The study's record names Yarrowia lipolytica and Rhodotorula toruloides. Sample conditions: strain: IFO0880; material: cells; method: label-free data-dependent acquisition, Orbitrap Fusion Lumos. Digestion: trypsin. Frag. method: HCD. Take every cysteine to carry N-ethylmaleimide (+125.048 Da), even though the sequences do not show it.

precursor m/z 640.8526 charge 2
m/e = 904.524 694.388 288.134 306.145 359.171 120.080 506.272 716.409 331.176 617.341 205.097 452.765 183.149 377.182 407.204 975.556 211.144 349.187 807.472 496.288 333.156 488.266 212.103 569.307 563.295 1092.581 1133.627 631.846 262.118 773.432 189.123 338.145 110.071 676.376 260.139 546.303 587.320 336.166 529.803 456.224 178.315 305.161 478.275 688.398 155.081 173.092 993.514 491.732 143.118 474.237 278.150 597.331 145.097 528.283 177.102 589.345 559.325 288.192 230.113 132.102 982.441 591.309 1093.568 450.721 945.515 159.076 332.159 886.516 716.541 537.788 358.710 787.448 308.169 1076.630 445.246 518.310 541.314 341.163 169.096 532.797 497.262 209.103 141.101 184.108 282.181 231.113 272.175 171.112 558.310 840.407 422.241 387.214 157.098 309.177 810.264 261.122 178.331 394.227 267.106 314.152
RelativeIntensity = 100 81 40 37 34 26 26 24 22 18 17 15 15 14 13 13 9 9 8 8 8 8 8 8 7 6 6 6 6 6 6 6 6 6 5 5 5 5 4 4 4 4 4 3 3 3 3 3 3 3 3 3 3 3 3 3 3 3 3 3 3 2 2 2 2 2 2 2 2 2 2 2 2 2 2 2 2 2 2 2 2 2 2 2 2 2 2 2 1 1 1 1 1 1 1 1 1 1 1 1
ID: FGTAPIPTHAVGL
Assignment confidence: 0.99
Alternative assignments: none found
Mods: none
Calculated monoisotopic mass: 1279.6925 Da
Explained intensity: 79%
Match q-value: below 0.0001
Peptide ends: one end was not made by the enzyme
What each peak is: 110.07 (immonium H) | 120.08 (immonium F) | 132.10 (y1) | 141.10 (int. AP-CO) | 145.10 (int. TA-CO) | 155.08 (int. TA-H2O) | 157.10 (int. VG) | 159.08 (int. GT) | 169.10 (int. AP) | 171.11 (y2-H2O) | 173.09 (int. TA) | 177.10 (a2) | 183.15 (int. PI-CO) | 189.12 (y2) | 205.10 (b2) | 209.10 (int. HA) | 211.14 (int. PI) | 212.10 (int. GTA-H2O) | 230.11 (int. GTA) | 278.15 (a3) | 282.18 (int. API) | 288.13 (b3-H2O) | 288.19 (y3) | 306.15 (b3) | 308.17 (int. HAV) | 336.17 (int. PTH) | 349.19 (a4) | 359.17 (b4-H2O) | 377.18 (b4) | 407.20 (int. PTHA) | 452.77 (y9^2) | 456.22 (b5-H2O) | 474.24 (b5) | 496.29 (y5) | 497.26 (b10^2) | 506.27 (int. PTHAV) | 529.80 (y11-H2O^2) | 537.79 (b11-H2O^2) | 546.30 (int. PIPTH) | 558.31 (y12-H2O^2) | 559.33 (a6) | 563.30 (int. PTHAVG) | 569.31 (b6-H2O) | 587.32 (b6) | 597.33 (y6) | 617.34 (int. PIPTHA) | 631.85 (p-H2O^2) | 676.38 (y7-H2O) | 694.39 (y7) | 807.47 (y8) | 886.52 (y9-H2O) | 904.52 (y9) | 975.56 (y10) | 993.51 (b10) | 1092.58 (b11) | 1133.63 (y12)